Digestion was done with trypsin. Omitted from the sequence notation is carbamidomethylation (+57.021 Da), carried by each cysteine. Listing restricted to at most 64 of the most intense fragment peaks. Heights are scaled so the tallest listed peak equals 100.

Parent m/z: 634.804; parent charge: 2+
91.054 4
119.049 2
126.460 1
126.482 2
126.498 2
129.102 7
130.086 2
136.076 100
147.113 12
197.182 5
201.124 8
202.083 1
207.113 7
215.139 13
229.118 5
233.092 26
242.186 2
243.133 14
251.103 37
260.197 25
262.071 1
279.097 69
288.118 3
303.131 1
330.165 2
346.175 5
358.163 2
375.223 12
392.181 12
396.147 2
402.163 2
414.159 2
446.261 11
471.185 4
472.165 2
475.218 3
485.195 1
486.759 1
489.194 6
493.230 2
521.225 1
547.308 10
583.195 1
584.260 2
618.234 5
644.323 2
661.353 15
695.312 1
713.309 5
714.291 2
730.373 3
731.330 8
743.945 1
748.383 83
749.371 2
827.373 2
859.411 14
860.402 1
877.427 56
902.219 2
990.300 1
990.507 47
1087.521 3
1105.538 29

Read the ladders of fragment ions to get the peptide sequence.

With m/z 634.804 and charge 2+, the precursor has a neutral mass of 1267.593 Da.

Take water plus a proton (19.018) as the start and read the y series from the C-terminus:
y1 147.113: +128.095 = K
y2 260.197: +113.084 = L/I
y3 375.223: +115.026 = D
y4 446.261: +71.038 = A
y5 547.308: +101.047 = T
y6 661.353: +114.045 = N
y7 748.383: +87.030 = S
y8 877.427: +129.044 = E
y9 990.507: +113.080 = L/I
y10 1105.538: +115.031 = D
From: last y ion; to: whole peptide (MH+); difference: 163.06 = Y

b series, read from the N-terminus, beginning at a proton (1.007):
b2 279.097: +278.090 = a gap that could be D + Y, or F + M, or M + M(+15.99)
b3 392.181: +113.084 = L/I
b4 521.225: +129.044 = E

The peptide matched here is YDLESNTADLK; its mass is calculated as 1267.593 Da. Note that the steps do not separate L from I.

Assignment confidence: 99%
Annotation: 147.113: y1 | 260.197: y2 | 375.223: y3 | 446.261: y4 | 547.308: y5 | 661.353: y6 | 748.383: y7 | 877.427: y8 | 990.507: y9 | 1105.538: y10 | 279.097: b2 | 392.181: b3 | 521.225: b4 | 129.102: y1-H2O | 130.086: y1-NH3 | 242.186: y2-H2O | 644.323: y6-NH3 | 730.373: y7-H2O | 859.411: y8-H2O | 860.402: y8-NH3 | 486.759: y9-H2O²⁺ | 1087.521: y10-H2O | 251.103: a2 | 493.230: a4 | 201.124: int. DL-CO | 202.083: int. SN | 215.139: int. LE-CO | 229.118: int. DL | 243.133: int. LE | 288.118: int. TAD | 303.131: int. SNT | 330.165: int. LES | 358.163: int. DLE | 402.163: int. NTAD | 136.076: immonium Y